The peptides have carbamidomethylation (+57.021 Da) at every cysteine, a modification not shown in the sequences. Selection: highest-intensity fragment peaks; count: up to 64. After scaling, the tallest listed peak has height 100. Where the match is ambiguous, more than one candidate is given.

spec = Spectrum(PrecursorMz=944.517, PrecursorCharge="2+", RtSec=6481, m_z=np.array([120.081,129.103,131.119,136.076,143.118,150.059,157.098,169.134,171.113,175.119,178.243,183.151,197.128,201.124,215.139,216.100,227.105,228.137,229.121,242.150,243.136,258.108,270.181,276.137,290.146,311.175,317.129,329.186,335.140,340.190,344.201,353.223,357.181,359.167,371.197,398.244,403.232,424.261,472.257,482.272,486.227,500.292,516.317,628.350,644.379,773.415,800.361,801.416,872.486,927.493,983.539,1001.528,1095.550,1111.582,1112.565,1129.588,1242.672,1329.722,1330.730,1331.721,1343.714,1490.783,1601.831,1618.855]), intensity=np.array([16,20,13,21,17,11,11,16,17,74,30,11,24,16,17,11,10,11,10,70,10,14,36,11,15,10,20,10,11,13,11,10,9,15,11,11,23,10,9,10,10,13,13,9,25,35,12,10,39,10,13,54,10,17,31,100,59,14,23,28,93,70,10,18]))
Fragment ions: 175.119: y1 +R | 290.146: y2 +D | 403.232: y3 +L | 516.317: y4 +I | 644.379: y5 +Q | 773.415: y6 +E | 872.486: y7 +V | 1001.528: y8 +E | 1129.588: y9 +Q | 1242.672: y10 +I | 1343.714: y11 +T | 1490.783: y12 +F | 1618.855: y13 +Q | 157.098: b2 +GV | 270.181: b3 +I | 398.244: b4 +Q | 1111.582: y9-H2O | 1112.565: y9-NH3 | 1601.831: y13-NH3 | 801.416: y13-NH3++ | 628.350: b6-H2O | 129.103: a2 | 197.128: internal TI-H2O | 201.124: internal EV-CO | 215.139: internal TI | 229.121: internal EV | 242.150: internal IQ | 258.108: internal QE | 276.137: internal QF | 120.081: immonium F
First choice: GVIQFTIQEVEQILDR
Certainty: 99%
Molecular formula: C84H138N22O27 | Calculated monoisotopic mass: 1887.0102 Da | Matched intensity: 67% | Protein match: AAA+ ATPase domain-containing protein (Moth_0638, Q2RKS3) | Protein positions: 309-324 | Species: Moorella thermoacetica | Residues the ladder does not order: G1-V2

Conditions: The sample derives from Moorella thermoacetica ATCC 39073. Conditions of this sample: strain: ATCC 39073. Proteins were proteolysed with trypsin. How were the spectra acquired? On Orbitrap Fusion Lumos, using HCD.